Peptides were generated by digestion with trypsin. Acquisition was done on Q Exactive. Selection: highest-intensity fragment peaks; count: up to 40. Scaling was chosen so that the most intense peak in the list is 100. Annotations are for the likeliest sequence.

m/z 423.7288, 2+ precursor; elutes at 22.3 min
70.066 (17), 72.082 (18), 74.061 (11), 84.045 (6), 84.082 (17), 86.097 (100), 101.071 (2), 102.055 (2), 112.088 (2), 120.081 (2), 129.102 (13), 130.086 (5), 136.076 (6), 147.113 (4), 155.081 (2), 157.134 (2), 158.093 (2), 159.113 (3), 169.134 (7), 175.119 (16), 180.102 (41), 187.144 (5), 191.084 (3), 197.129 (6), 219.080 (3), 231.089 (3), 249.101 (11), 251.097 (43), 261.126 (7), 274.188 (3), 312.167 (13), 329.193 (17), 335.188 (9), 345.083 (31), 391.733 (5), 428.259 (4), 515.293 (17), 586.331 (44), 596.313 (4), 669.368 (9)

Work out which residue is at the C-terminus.
R = arginine.

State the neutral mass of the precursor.
In daltons, 845.443, from (m/z − 1.00728) × 2.

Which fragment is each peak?
* 175.119 = y1 +R
* 329.193 = y3 +PG
* 428.259 = y4 +V
* 515.293 = y5 +S
* 586.331 = y6 +A
* 261.126 = b2 +IM[Oxidation]
* 158.093 = y1-NH3
* 312.167 = y3-NH3
* 669.368 = y7-CH4SO
* 197.129 = b2-CH4SO
* 155.081 = internal-PG
* 191.084 = internal-M[Oxidation]A-CO
* 219.080 = internal-M[Oxidation]A
* 70.066 = P immonium
* 72.082 = V immonium
* 86.097 = L/I immonium
* 112.088 = R-NH3 immonium

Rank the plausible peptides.
1. IM[Oxidation]ASVPGR - 99%

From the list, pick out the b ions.
b2.